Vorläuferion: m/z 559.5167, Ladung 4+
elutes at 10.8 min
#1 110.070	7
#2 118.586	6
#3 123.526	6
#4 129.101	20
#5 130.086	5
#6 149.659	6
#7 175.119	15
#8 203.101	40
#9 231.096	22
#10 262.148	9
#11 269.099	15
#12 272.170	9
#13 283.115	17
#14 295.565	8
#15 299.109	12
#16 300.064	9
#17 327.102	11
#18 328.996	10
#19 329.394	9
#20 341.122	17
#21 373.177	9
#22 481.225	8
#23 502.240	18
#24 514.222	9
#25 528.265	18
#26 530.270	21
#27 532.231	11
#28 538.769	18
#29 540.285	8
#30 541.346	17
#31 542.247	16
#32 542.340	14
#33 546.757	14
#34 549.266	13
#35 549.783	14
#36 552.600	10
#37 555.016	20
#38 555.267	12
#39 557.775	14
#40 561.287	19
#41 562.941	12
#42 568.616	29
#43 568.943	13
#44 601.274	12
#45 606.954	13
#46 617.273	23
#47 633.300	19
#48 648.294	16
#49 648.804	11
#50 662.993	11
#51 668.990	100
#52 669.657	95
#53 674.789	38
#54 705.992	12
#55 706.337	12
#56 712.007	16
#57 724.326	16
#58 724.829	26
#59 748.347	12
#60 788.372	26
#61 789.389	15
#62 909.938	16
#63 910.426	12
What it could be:
#1 TESVDKKVDSGEERNEQER: 99%
PTMs: none; Elemental formula: C88H147N29O39; Calculated mass: 2234.0411 Da; Mass error: -1.5 ppm; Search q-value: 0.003; Precursor neutral mass: 2234.038 Da
What each peak is:
175.119  y1 +R
617.273  y10^2
674.789  y11^2 +D
724.326  y12^2 +V
788.372  y13^2 +K
568.616  y14^3 +K
909.938  y15^2 +D
606.954  y15^3
668.990  y17^3 +SV
712.007  y18^3 +E
231.096  b2 +TE
532.231  b5 +SVD
514.222  b5-18
203.101  a2
555.016  precursor-18^4
555.267  precursor-17^4
724.829  y12^2 isotope

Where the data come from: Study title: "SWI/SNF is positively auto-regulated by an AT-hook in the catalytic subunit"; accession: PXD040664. Taxonomy: Saccharomyces cerevisiae. FLAG-purified SWI/SNF with 29N59 nucleosomes and Gal4-VP16, BS3 crosslinked, TCA precipitated, reduced, alkylated, trypsin digested, C18 desalted, strong cation exchange fractionated; LTQ Orbitrap Elite; pLink and Nexus crosslink search. Experimental condition: material: purified SWI/SNF complex bound to nucleosomes; treatment: BS3 crosslinking; dose: 115 uM BS3; time: 2 h crosslinking. The proteins were cleaved with trypsin. Instrument: LTQ Orbitrap Elite (fragmentation by HCD).